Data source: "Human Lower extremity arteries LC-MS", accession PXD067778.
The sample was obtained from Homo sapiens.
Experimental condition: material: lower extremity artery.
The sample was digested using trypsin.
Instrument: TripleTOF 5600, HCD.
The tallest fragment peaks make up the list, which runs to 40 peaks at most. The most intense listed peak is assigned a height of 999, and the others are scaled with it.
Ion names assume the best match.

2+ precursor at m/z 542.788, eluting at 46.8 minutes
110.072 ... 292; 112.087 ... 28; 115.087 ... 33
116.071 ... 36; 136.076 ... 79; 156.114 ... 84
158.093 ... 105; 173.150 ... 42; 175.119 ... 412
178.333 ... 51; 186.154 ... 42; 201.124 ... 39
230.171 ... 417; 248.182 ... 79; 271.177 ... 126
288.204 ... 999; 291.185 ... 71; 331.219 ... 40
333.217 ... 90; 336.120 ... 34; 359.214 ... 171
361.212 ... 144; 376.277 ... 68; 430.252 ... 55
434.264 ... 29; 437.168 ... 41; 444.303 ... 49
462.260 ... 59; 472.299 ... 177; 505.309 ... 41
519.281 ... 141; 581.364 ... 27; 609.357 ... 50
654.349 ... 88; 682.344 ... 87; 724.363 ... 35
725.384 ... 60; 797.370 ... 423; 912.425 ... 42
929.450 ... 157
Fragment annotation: 112.087 imm R-NH3 | 136.076 imm Y | 158.093 y1-NH3 | 175.119 y1 | 230.171 intact tag | 271.177 y2-NH3 | 288.204 y2 | 333.217 a1 | 336.120 int GYD | 361.212 b1 | 434.264 a2 | 437.168 int TGYD | 462.260 b2 | 519.281 b3 | 654.349 a4 | 682.344 b4 | 724.363 y6 | 797.370 b5
Peptide call: (tmt)-MTGYDLR
Match confidence: 99%
Not ruled out: none found
Modifications: a TMT 6/10/11-plex tag on the N-terminus | Molecular formula: C44[13C]4H78N11[15N]O14S | Intensity explained: 66% | Protein: Nebulin (NEB, P20929) | Protein's organism: Homo sapiens | Neutral mass: 1083.561 Da